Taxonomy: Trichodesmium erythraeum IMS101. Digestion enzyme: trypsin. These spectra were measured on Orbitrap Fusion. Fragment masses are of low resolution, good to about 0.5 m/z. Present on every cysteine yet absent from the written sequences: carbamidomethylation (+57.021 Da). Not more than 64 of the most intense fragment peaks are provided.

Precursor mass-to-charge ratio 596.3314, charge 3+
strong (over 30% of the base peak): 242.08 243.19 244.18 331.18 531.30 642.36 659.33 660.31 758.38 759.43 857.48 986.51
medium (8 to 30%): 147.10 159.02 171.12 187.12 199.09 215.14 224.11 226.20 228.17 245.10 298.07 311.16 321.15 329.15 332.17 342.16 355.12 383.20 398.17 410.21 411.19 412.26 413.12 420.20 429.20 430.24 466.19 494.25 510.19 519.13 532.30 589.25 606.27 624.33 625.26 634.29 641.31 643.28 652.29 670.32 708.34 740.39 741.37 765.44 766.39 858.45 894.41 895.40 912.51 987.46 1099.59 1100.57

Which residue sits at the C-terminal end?
K (lysine).

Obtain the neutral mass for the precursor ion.
Result 1785.972 Da; calc: (m/z − 1.00728) × 3.

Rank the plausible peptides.
#1 GTTLESVLEVVQTVSPK 99%

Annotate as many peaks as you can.
147.10,y_1
159.02,b_2
242.08,b_3-H2O
244.18,y_2
331.18,y_3
355.12,b_4-H2O
429.20,y_8^2+
430.24,y_4
466.19,b_9^2+
494.25,y_9^2+
531.30,y_5
532.30,y_5 13C
589.25,b_6
641.31,y_6-H2O
642.36,y_6-NH3
659.33,y_6
660.31,y_6 13C
670.32,b_7-H2O or b_13-H2O^2+
708.34,y_13^2+
740.39,y_7-H2O
741.37,y_7-NH3
758.38,y_7
759.43,y_7 13C
857.48,y_8
858.45,y_8 13C
986.51,y_9
987.46,y_9 13C
1099.59,y_10
1100.57,y_10 13C

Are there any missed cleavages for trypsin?
Missed sites: 0.

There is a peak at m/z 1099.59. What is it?
The ion observed at m/z 1099.59 is y_10. It represents the last 10 residues (LEVVQTVSPK), charge 1+.